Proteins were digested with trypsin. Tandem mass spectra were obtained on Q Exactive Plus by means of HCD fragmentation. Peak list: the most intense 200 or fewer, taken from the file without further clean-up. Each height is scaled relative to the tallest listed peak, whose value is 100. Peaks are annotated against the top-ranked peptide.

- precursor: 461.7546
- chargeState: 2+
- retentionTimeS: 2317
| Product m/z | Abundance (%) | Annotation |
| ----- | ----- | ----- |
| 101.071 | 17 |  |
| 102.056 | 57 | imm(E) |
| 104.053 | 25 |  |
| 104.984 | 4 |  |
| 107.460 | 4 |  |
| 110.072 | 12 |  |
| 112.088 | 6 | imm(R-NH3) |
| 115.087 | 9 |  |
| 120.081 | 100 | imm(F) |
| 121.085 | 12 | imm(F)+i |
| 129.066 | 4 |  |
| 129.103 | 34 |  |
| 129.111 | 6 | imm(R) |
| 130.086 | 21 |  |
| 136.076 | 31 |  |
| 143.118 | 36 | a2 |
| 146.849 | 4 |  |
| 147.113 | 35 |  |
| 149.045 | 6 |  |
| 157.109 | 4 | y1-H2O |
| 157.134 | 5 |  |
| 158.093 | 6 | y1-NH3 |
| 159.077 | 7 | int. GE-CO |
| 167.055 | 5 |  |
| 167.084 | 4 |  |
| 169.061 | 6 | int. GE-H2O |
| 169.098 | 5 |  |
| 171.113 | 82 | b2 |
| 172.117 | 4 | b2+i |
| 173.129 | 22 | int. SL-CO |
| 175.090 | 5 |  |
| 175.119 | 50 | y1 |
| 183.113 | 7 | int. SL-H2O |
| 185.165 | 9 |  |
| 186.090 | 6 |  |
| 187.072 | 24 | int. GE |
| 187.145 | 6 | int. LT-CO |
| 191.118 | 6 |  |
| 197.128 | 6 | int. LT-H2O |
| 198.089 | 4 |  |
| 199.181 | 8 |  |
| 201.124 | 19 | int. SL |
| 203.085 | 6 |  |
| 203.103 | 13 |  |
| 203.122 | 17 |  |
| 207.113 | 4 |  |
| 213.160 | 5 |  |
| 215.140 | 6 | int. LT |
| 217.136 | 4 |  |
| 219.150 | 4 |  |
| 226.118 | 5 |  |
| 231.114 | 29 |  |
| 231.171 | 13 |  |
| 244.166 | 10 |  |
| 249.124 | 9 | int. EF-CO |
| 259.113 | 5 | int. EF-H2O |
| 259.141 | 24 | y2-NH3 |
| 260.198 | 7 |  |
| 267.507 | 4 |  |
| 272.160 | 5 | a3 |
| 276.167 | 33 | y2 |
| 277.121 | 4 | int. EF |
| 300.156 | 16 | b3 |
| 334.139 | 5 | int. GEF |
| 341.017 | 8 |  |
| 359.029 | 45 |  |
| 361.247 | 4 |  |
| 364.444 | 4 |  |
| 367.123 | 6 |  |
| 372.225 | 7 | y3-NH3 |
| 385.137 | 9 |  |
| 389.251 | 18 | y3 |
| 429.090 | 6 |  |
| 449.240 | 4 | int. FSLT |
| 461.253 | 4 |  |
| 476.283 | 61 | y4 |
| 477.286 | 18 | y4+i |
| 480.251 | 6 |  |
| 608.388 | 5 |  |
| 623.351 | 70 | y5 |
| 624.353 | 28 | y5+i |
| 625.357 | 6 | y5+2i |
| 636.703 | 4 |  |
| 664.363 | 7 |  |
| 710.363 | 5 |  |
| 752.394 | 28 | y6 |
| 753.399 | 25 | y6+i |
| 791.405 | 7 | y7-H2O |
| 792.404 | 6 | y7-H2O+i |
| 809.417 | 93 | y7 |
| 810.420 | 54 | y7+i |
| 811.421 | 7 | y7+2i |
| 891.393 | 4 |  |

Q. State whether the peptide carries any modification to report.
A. The answer is no.

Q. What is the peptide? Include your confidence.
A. LGEFSLTR
Reliability: 0.99

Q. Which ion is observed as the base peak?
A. m/z: 120.081 | Ion: imm(F) | Description: the immonium ion of phenylalanine

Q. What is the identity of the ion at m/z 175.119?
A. Assignment for m/z 175.119: y1, i.e. the last residue (R), charge 1+.